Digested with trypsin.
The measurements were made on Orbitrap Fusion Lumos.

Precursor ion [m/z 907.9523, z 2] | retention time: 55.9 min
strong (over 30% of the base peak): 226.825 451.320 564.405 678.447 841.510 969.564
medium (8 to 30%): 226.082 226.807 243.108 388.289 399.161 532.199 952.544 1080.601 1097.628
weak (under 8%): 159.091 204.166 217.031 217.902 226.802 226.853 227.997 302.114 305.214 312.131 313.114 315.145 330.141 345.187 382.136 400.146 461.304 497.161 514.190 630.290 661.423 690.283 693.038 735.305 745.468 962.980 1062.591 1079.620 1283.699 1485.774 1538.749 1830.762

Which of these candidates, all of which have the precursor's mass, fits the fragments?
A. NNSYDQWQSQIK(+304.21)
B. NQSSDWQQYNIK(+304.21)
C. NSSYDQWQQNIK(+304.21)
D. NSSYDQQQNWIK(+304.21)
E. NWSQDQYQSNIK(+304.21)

NQSSDWQQYNIK(+304.21), listed as B.

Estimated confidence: 0.99
Marked peaks: 159.091 [immonium W]; 226.082 [b2-NH3]; 243.108 [b2]; 302.114 [internal DW]; 305.214 [tag ion]; 312.131 [b3-H2O]; 313.114 [b3-NH3]; 315.145 [internal WQ]; 330.141 [b3]; 399.161 [b4-H2O]; 400.146 [b4-NH3]; 451.320 [y1]; 514.190 [b5-H2O]; 532.199 [b5]; 564.405 [y2]; 661.423 [y3-NH3]; 678.447 [y3]; 841.510 [y4]; 952.544 [y5-NH3]; 969.564 [y5]; 1080.601 [y6-NH3]; 1097.628 [y6]; 1283.699 [y7]; 1485.774 [y9]